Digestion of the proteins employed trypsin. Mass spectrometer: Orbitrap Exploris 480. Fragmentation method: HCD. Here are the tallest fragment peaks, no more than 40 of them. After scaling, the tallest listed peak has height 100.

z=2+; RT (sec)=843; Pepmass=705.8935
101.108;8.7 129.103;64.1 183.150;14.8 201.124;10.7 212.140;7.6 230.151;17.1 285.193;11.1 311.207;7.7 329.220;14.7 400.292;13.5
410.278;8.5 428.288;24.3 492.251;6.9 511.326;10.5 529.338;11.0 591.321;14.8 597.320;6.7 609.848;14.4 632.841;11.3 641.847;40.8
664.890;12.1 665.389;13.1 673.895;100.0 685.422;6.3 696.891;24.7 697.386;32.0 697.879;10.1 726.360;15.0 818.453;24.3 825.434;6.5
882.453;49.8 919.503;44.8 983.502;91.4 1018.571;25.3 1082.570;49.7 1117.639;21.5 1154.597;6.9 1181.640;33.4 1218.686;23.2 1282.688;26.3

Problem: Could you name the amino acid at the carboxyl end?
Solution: K, lysine.

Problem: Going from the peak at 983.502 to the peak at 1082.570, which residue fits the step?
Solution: A difference of 99.068 is observed; it matches valine (V), residue mass 99.068.

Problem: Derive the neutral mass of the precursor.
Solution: 1409.772 Da, from (m/z − 1.00728) × 2.

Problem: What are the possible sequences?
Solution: {"KTVVTGVEM(+15.99)FRK": "99%"}

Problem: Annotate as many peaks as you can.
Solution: [(597.320, "y4"), (726.360, "y5"), (825.434, "y6"), (882.453, "y7"), (983.502, "y8"), (492.251, "y8 2+"), (1082.570, "y9"), (1181.640, "y10"), (591.321, "y10 2+"), (1282.688, "y11"), (641.847, "y11 2+"), (230.151, "b2"), (329.220, "b3"), (428.288, "b4"), (529.338, "b5"), (685.422, "b7"), (632.841, "b11 2+"), (129.103, "y1-H2O"), (818.453, "y7-CH4SO"), (919.503, "y8-CH4SO"), (1018.571, "y9-CH4SO"), (1117.639, "y10-CH4SO"), (1218.686, "y11-CH4SO"), (609.848, "y11-CH4SO 2+"), (212.140, "b2-H2O"), (311.207, "b3-H2O"), (410.278, "b4-H2O"), (511.326, "b5-H2O"), (101.108, "a1"), (400.292, "a4"), (673.895, "p-CH4SO 2+"), (696.891, "p-H2O 2+"), (697.386, "p-NH3 2+"), (201.124, "internal-TV")]

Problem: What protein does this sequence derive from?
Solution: Elongation factor Tu (tuf, A0A6N7ILQ5, Desulfofundulus thermobenzoicus), residues 259 to 270; number of other genes with the same peptide: 1.

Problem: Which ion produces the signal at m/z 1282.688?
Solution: m/z: 1282.688 | Ion: y11 | Description: the last 11 residues (TVVTGVEMFRK), charge 1+